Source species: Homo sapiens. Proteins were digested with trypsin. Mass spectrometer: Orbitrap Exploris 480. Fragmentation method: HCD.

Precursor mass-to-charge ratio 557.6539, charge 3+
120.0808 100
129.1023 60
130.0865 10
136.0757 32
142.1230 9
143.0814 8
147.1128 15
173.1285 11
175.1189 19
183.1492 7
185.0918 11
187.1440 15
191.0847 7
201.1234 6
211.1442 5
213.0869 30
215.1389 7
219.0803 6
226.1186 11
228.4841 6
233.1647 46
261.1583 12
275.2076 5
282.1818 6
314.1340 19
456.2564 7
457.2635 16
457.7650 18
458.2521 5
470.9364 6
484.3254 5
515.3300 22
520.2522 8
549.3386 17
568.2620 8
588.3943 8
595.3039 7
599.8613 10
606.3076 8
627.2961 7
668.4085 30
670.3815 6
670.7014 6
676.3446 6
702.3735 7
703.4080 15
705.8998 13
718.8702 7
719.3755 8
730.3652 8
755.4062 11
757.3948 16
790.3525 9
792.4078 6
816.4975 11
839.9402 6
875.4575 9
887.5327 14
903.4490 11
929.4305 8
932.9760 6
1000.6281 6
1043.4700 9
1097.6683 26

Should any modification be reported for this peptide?
No, there is none to report.

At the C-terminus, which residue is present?
Lysine (K).

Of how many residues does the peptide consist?
15 residues long.

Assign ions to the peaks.
147.1128: y1, 275.2076: y2, 703.4080: y6, 816.4975: y7, 887.5327: y8, 1000.6281: y9, 1097.6683: y10, 549.3386: y10++, 599.8613: y11++, 705.8998: y13++, 470.9364: y13+++, 261.1583: b2, 129.1023: y1-H2O, 130.0865: y1-NH3, 233.1647: a2, 282.1818: int. PLA, 314.1340: int. PDT, 120.0808: imm(F)

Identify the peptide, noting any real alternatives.
LFPDTPLALDANKKK
P(correct): 99%
Next best: none close